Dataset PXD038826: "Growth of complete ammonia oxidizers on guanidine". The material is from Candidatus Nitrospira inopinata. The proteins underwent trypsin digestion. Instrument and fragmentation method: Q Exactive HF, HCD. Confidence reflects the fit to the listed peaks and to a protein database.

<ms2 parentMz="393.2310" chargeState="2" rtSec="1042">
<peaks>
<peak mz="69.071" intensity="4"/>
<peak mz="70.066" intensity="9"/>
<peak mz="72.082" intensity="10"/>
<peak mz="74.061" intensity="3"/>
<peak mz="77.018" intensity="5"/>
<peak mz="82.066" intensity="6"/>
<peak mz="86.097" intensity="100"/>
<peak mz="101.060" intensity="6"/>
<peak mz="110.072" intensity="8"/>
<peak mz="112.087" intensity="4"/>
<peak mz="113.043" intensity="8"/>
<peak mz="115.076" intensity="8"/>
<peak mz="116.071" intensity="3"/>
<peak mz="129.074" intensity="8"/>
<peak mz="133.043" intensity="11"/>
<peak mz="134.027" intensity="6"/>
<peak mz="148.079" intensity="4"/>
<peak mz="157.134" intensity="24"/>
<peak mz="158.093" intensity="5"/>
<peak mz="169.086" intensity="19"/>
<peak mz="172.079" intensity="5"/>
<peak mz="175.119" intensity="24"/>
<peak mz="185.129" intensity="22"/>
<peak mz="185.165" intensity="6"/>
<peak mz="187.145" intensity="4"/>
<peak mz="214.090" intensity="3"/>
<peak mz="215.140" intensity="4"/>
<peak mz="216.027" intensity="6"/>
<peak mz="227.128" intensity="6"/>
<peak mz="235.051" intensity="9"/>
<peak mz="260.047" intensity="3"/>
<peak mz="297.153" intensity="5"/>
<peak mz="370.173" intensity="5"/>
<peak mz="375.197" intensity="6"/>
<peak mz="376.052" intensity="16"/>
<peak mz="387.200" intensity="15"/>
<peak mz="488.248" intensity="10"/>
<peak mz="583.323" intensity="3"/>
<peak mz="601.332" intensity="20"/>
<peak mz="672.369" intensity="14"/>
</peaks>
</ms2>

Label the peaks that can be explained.
y1 +R 175.119
y3 +PD 387.200
y4 +T 488.248
y5 +L 601.332
y6 +A 672.369
b2 +IA 185.129
y1-NH3 158.093
y3-NH3 370.173
y5-H2O 583.323
a2 157.134
int(LT-CO) 187.145
int(LT) 215.140
P immonium 70.066
T immonium 74.061
L/I immonium 86.097
R-NH3 immonium 112.087

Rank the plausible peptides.
IALTPDR
Chance of being right: 0.98

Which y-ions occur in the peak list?
y1, y3, y4, y5 and y6.

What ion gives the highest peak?
The ion L/I immonium gives the peak at m/z 86.097; it corresponds to the immonium ion of leucine or isoleucine.

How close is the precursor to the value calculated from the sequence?
A theoretical m/z of 393.2294 puts the error at +4.0 ppm.